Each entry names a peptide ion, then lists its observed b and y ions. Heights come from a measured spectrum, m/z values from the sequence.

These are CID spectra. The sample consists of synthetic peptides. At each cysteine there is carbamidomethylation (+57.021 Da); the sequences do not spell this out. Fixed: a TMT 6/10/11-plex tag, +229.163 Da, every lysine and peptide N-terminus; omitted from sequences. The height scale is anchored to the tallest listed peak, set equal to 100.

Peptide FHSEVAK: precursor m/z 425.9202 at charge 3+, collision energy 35
224.160 = 2 (y2++), 257.652 = 9 (b2++), 273.694 = 4 (y3++), 301.168 = 14 (b3++)
365.690 = 100 (b4++), 376.276 = 36 (y1), 377.239 = 7 (b1), 381.732 = 3 (y5++)
415.224 = 58 (b5++), 447.313 = 91 (y2), 450.261 = 1 (y6++), 450.742 = 19 (b6++)
514.298 = 28 (b2), 546.381 = 48 (y3), 601.330 = 5 (b3), 675.424 = 6 (y4)
730.372 = 6 (b4), 762.456 = 1 (y5)

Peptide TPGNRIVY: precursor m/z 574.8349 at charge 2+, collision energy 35
182.081 = 2 (y1), 281.150 = 3 (y2), 331.218 = 45 (b1), 361.203 = 4 (y6++)
378.222 = 46 (b5++), 394.234 = 1 (y3), 428.271 = 1 (b2), 434.764 = 28 (b6++)
484.298 = 75 (b7++), 550.335 = 1 (y4), 599.335 = 4 (b4), 664.378 = 1 (y5)
721.399 = 3 (y6), 755.436 = 2 (b5), 818.452 = 100 (y7), 868.520 = 1 (b6)
967.589 = 1 (b7)

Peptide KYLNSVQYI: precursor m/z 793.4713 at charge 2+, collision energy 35
295.165 = 1 (y2), 489.313 = 4 (b4++), 532.829 = 11 (b5++), 582.363 = 16 (b6++)
587.428 = 3 (b1), 646.392 = 100 (b7++), 727.924 = 50 (b8++), 750.491 = 2 (b2)
863.576 = 3 (b3), 977.618 = 3 (b4), 1064.651 = 3 (b5), 1163.719 = 14 (b6)
1291.777 = 3 (b7)

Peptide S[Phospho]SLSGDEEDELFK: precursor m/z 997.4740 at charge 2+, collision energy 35
376.276 = 100 (y1), 397.169 = 21 (b1), 484.201 = 3 (b2), 505.274 = 9 (y6++)
523.344 = 33 (y2), 569.795 = 12 (y7++), 597.285 = 15 (b3), 636.428 = 33 (y3)
684.317 = 4 (b4), 699.335 = 7 (y10++), 741.338 = 12 (b5), 765.471 = 93 (y4)
799.393 = 15 (y12++), 856.365 = 73 (b6), 880.498 = 27 (y5), 985.408 = 17 (b7)
1009.540 = 21 (y6), 1114.450 = 12 (b8), 1138.583 = 78 (y7), 1229.477 = 45 (b9)
1253.610 = 21 (y8), 1310.631 = 38 (y9), 1358.520 = 14 (b10), 1397.663 = 45 (y10)
1471.604 = 9 (b11), 1510.747 = 13 (y11), 1597.779 = 37 (y12), 1618.672 = 13 (b12)

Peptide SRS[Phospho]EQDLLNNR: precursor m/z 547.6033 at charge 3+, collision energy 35
175.119 = 5 (y1), 237.155 = 16 (b2++), 258.648 = 1 (y4++), 289.162 = 5 (y2)
315.190 = 4 (y5++), 317.202 = 3 (b1), 320.654 = 25 (b3++), 372.704 = 1 (y6++)
385.176 = 8 (b4++), 403.205 = 21 (y3), 436.733 = 5 (y7++), 449.205 = 37 (b5++)
473.303 = 10 (b2), 501.254 = 6 (y8++), 506.719 = 100 (b6++), 516.289 = 69 (y4)
563.261 = 26 (b7++), 584.753 = 4 (y9++), 619.803 = 16 (b8++), 629.373 = 100 (y5)
640.302 = 4 (b3), 662.804 = 2 (y10++), 676.824 = 15 (b9++), 733.846 = 10 (b10++)
744.400 = 41 (y6), 769.344 = 1 (b4), 872.458 = 19 (y7), 897.403 = 4 (b5)
1001.501 = 15 (y8), 1012.430 = 1 (b6)

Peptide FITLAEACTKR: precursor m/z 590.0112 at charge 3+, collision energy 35
175.119 = 3 (y1), 266.692 = 1 (y2++), 317.216 = 2 (y3++), 377.239 = 15 (b1)
397.231 = 2 (y4++), 432.750 = 100 (y5++), 490.323 = 15 (b2), 497.271 = 4 (y6++)
532.790 = 9 (y7++), 633.424 = 2 (y3), 639.856 = 28 (y9++), 696.398 = 39 (y10++)
704.454 = 23 (b4), 775.492 = 26 (b5), 793.455 = 4 (y4), 797.457 = 26 (b10++)
864.492 = 4 (y5), 904.534 = 38 (b6), 975.571 = 6 (b7), 993.535 = 3 (y6)
1064.572 = 4 (y7), 1135.602 = 1 (b8)

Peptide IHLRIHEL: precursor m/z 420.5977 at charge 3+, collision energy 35
132.102 = 2 (y1), 240.660 = 1 (b2++), 261.145 = 2 (y2), 334.198 = 15 (y5++)
343.254 = 2 (b1), 375.253 = 10 (b4++), 390.740 = 2 (y6++), 398.203 = 2 (y3)
431.795 = 3 (b5++), 480.313 = 3 (b2), 500.324 = 100 (b6++), 511.287 = 1 (y4)
564.846 = 63 (b7++), 667.389 = 1 (y5)